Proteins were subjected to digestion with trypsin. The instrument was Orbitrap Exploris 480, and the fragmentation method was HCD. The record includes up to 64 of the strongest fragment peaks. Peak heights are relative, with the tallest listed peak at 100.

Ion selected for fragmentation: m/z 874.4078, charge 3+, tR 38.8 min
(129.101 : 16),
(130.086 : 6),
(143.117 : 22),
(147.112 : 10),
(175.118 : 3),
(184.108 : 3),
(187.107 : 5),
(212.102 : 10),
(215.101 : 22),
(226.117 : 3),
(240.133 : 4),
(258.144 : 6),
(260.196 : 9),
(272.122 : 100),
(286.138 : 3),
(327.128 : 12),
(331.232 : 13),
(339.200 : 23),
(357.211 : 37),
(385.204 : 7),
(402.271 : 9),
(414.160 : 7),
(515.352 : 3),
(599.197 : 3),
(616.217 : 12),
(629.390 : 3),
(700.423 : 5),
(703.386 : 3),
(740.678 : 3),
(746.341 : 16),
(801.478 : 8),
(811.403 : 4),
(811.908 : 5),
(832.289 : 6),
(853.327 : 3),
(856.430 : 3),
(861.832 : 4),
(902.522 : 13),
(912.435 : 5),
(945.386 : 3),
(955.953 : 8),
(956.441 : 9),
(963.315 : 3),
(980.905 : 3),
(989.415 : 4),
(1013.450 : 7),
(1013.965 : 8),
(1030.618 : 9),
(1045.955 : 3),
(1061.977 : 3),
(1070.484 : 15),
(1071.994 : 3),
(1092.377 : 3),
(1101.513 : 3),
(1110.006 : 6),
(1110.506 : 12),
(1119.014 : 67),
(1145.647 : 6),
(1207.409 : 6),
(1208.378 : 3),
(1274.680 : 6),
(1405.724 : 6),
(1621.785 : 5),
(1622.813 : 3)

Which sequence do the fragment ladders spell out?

The precursor at m/z 874.4078, charge 3+, has a neutral mass of 2620.202 Da.

y series, C-terminal residue first, counted from water plus a proton (19.018):
y1 147.112: +128.094 = K
y2 260.196: +113.084 = L/I
y3 331.232: +71.036 = A
y4 402.271: +71.039 = A
y5 515.352: +113.081 = L/I
y6 629.390: +114.038 = N
y7 700.423: +71.033 = A
y8 801.478: +101.055 = T
y9 902.522: +101.044 = T
y10 1030.618: +128.096 = K
y11 1145.647: +115.029 = D
y12 1274.680: +129.033 = E
y13 1405.724: +131.044 = M
y15 1621.785: +216.061 = possibly D + T, or E + S
Going from the last y ion to the whole peptide (MH+): 999.42 = residues left unassigned

The b series goes from the N-terminus, and its starting value is a proton (1.007):
b2 215.101: +214.094 = possibly D + V
b3 272.122: +57.021 = G
b4 385.204: +113.082 = L/I

Given the precursor mass, the b ion at 385.204 and the y ion at 1621.785 break bonds that are 615.23 apart: residues left unassigned

So far the sequence reads [214.094 Da]GL[615.23 Da][216.061 Da]MEDKTTANLAALK, with masses in place of the unread parts. L = Leu or Ile.

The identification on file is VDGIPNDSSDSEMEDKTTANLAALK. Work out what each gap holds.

Gap 214.094 -> VD (214.095)
Gap 615.23 -> PNDSSD (615.214)
Gap 216.061 -> SE (216.075)
Peptide mass: 2620.217 Da (calculated).

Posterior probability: 99%
Assigned peaks: [(147.112, "y1 +K"), (260.196, "y2 +L"), (331.232, "y3 +A"), (402.271, "y4 +A"), (515.352, "y5 +L"), (629.390, "y6 +N"), (700.423, "y7 +A"), (801.478, "y8 +T"), (902.522, "y9 +T"), (1030.618, "y10 +K"), (1145.647, "y11 +D"), (1274.680, "y12 +E"), (1405.724, "y13 +M"), (1621.785, "y15 +SE"), (811.403, "y15++"), (912.435, "y17++ +SD"), (955.953, "y18++ +S"), (1013.450, "y19++ +D"), (1070.484, "y20++ +N"), (1119.014, "y21++ +P"), (215.101, "b2 +VD"), (272.122, "b3 +G"), (385.204, "b4 +I"), (129.101, "y1-H2O"), (130.086, "y1-NH3"), (1061.977, "y20-NH3++"), (1110.006, "y21-H2O++"), (1110.506, "y21-NH3++"), (187.107, "a2"), (357.211, "a4"), (184.108, "internal-PN-CO"), (212.102, "internal-PN"), (286.138, "internal-DGI"), (327.128, "internal-PND"), (414.160, "internal-PNDS"), (616.217, "internal-PNDSSD"), (811.908, "y15++ iso1")]